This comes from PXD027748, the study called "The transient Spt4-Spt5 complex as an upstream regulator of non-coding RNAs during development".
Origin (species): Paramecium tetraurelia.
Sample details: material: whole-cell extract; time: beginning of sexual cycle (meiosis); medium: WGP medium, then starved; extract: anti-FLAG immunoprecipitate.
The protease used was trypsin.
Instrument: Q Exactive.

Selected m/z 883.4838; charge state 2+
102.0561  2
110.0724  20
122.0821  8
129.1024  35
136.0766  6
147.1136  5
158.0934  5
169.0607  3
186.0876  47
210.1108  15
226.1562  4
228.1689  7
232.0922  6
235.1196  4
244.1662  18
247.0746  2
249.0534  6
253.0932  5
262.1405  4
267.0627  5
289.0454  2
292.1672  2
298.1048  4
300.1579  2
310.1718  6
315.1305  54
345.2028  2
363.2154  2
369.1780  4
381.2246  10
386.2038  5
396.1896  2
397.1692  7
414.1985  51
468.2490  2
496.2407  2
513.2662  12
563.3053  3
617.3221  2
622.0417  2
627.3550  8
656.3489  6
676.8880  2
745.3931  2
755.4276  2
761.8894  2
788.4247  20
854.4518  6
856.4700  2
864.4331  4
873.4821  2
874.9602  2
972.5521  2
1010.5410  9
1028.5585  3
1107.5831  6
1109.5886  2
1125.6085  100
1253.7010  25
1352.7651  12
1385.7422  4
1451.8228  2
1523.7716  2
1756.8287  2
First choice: NAEVVKPTATVFQHPK - 0.99
Mods: none | Formula: C80H128N22O23 | Monoisotopic mass: 1764.9523 Da | Mass error: +0.4 ppm | Explained intensity: 80% | Backbone bonds with an ion: 12 of 15 | Residues whose order the peaks leave open: N1-A2, T8-A9, F12-Q13
Marked peaks: 147.1136 y1, 244.1662 y2, 381.2246 y3, 656.3489 y5, 755.4276 y6, 856.4700 y7, 1028.5585 y9, 1125.6085 y10, 563.3053 y10(2+), 1253.7010 y11, 627.3550 y11(2+), 1352.7651 y12, 676.8880 y12(2+), 1451.8228 y13, 186.0876 b2, 315.1305 b3, 414.1985 b4, 513.2662 b5, 1385.7422 b13, 129.1024 y1-H2O, 226.1562 y2-H2O, 363.2154 y3-H2O, 1010.5410 y9-H2O, 1107.5831 y10-H2O, 169.0607 b2-NH3, 298.1048 b3-NH3, 396.1896 b4-H2O, 397.1692 b4-NH3, 496.2407 b5-NH3, 158.0934 a2, 386.2038 a4, 874.9602 parent-NH3(2+), 228.1689 int. VK, 235.1196 int. HP, 300.1579 int. AEV, 102.0561 imm E, 110.0724 imm H